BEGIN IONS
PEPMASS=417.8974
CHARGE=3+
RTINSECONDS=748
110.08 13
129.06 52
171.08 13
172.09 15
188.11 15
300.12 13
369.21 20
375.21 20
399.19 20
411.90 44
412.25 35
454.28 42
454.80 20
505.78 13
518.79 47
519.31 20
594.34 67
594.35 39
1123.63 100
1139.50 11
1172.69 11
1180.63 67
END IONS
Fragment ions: 1123.63: y10 | 1180.63: y11 | 129.06: b2 | 518.79: y9 2+ | 454.28: y8 2+ | 594.35: y5 | 375.21: y10 3+
Candidates:
- AGSETVIPGHKR (prob. 0.90)
Molecular formula: C53H90N18O17; Monoisotopic mass: 1250.6731 Da; Precursor error: -2.2 ppm; Share of listed intensity explained: 52%; Bonds covered: 5 of 11; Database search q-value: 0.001; Neutral mass: 1250.670 Da

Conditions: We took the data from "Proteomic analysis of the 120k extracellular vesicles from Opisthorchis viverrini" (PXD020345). Species of origin: Opisthorchis viverrini. Experimental condition: material: 120k extracellular vesicles from adult worm excretory/secretory products; medium: RPMI 1640 with 1% glucose; extract: surface peptides (trypsin shaving). The proteins had been digested by trypsin. Instrument for these spectra: TripleTOF 6600.